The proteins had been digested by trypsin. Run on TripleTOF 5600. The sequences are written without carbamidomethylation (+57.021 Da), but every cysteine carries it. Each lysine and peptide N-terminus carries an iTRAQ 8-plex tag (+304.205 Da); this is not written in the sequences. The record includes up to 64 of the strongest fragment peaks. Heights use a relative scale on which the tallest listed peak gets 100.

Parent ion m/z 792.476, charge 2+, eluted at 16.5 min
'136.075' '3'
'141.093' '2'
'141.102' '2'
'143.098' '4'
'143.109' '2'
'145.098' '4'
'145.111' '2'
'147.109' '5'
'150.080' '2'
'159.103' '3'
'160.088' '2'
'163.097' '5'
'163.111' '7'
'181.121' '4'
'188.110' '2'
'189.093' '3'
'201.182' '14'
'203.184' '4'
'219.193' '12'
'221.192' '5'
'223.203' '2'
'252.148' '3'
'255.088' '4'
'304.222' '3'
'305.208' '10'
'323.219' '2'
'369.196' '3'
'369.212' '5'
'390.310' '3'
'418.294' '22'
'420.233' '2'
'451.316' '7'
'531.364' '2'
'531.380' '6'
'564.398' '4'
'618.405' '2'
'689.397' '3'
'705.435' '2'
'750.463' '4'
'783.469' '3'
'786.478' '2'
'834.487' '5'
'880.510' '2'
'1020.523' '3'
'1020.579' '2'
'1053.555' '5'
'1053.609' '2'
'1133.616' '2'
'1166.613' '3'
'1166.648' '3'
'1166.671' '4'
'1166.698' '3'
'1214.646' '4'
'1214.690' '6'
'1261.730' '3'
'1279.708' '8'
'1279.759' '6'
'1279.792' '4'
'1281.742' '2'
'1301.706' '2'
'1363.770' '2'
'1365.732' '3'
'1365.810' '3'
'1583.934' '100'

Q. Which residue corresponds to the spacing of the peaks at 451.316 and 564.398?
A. Measured gap 113.082 versus residue mass 113.084: a match to leucine or isoleucine (L/I).

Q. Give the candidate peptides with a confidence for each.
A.
1. LISSEGELK: 0.99

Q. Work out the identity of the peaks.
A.
- cleaved tag, 305.208
- b1+, 418.294
- y1+, 451.316
- b2+, 531.380
- y2+, 564.398
- b3+, 618.405
- b4+, 705.435
- y4+, 750.463
- p-H2O++, 783.469
- b5+, 834.487
- y7+, 1053.555
- b8+, 1133.616
- y8+, 1166.648
- p+, 1583.934

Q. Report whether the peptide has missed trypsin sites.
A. No missed cleavages.